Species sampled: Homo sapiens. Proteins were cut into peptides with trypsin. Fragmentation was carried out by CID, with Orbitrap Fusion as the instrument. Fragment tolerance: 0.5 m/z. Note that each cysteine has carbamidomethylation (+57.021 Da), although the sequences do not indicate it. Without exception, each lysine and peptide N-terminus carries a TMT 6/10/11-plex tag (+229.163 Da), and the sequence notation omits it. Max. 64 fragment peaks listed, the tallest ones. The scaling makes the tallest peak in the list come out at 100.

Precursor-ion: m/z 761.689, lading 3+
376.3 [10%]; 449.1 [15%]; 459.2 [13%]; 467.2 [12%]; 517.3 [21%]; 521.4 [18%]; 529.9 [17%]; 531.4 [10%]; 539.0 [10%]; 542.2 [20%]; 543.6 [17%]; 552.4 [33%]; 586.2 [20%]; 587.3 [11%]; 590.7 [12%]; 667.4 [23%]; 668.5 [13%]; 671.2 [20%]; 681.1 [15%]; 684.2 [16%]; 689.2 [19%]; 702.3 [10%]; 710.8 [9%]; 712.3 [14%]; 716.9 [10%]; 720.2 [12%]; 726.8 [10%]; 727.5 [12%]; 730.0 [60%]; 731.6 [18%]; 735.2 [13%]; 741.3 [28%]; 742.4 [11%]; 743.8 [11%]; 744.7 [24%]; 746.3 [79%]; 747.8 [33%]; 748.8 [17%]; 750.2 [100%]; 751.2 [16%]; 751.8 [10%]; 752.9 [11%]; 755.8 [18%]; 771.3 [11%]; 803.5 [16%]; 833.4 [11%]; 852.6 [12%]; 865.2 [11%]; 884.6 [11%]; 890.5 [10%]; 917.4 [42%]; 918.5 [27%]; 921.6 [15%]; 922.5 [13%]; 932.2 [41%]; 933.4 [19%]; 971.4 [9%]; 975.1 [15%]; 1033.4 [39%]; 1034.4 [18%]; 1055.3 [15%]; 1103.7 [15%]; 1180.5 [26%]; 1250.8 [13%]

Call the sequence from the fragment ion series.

The precursor at m/z 761.689, charge 3+, has a neutral mass of 2282.045 Da.

We read the y series from the C-terminus, starting from water plus a proton (19.018):
y(n) 449.1: +430.1 = a gap (residues unknown)
y(n) 586.2: +137.1 = H
y(n) 746.3: +160.1 = C(+57.02)
y(n) 932.2: +185.9 = W
y(n) 1033.4: +101.2 = T
y(n) 1180.5: +147.1 = F
Last y ion to MH+: 1102.6 = a gap (residues unknown)

b series, reading in from the N-terminus, initial value a proton (1.007):
b(n) 542.2: +541.2 = maybe R + R, after taking off the terminal +229.16
b(n) 689.2: +147.0 = F
b(n) 803.5: +114.3 = N
b(n) 917.4: +113.9 = N
b(n) 1103.7: +186.3 = W

Putting the steps together: [gap 541.2]FNNWFTWCH[gap 430.1]. This is not a full sequence.

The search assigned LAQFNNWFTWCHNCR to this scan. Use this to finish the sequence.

- (tmt)-LAQ: calculated 541.343, observed 541.2
- NC(cam)R: calculated 430.175, observed 430.1
The peptide's calculated mass is 2282.046 Da.

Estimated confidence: 99%
Ion assignments: 449.1 y3 | 517.3 y7²⁺ | 542.2 b3 | 552.4 b7²⁺ | 586.2 y4 | 590.7 y8²⁺ | 689.2 b4 | 746.3 y5 | 755.8 parent-H2O³⁺ | 803.5 b5 | 917.4 b6 | 918.5 b6 isotope | 932.2 y6 | 933.4 y6 isotope | 975.1 b13²⁺ | 1033.4 y7 | 1034.4 y7 isotope | 1103.7 b7 | 1180.5 y8